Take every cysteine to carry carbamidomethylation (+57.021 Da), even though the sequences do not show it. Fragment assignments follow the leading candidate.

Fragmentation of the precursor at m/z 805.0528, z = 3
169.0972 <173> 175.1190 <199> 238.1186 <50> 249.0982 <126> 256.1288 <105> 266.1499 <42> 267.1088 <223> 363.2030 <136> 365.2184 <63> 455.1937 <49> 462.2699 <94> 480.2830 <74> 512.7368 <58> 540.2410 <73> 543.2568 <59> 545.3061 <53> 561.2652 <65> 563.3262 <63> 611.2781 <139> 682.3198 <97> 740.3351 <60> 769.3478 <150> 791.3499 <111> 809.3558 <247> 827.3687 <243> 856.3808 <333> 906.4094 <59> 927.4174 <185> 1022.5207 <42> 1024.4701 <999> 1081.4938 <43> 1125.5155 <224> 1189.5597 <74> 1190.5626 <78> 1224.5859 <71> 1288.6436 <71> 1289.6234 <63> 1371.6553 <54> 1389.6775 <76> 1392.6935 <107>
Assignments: y1 +R at 175.1190 | y4 +SYD at 540.2410 | y5 +A at 611.2781 | y6 +A at 682.3198 | y7 +S at 769.3478 | y8 +S at 856.3808 | y9 +A at 927.4174 | y10 +P at 1024.4701 | y10++ at 512.7368 | y11 +T at 1125.5155 | y12 +V at 1224.5859 | b2 +EH at 267.1088 | b7 at 740.3351 | b8 +S at 827.3687 | b12 at 1189.5597 | b13 +V at 1288.6436 | b14 +T at 1389.6775 | b2-H2O at 249.0982 | b8-H2O at 809.3558 | b9-H2O at 906.4094 | internal PA at 169.0972 | internal PGT-H2O at 238.1186 | internal PGT at 256.1288 | internal PPA at 266.1499 | internal PPPA at 363.2030 | internal PPAV at 365.2184 | internal PPPAV at 462.2699 | internal PGTFAS at 561.2652 | b12 isotope at 1190.5626
Interpretation: EHPGTFASPPPAVTPASSAASYDR (prob. 0.99)
Modified residues: none
Calculated mass: 2412.1346 Da
Precursor error: +0.8 ppm
Explained intensity: 86%
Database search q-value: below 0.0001
Residues the ladder does not order: E1-H2, P3-A7, P9-A12, S21-D23

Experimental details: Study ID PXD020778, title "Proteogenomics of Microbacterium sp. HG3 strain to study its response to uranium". Sample species: Microbacterium sp. Sample details: strain: HG3. Peptides were generated by digestion with trypsin. Analysis was carried out on Q Exactive HF.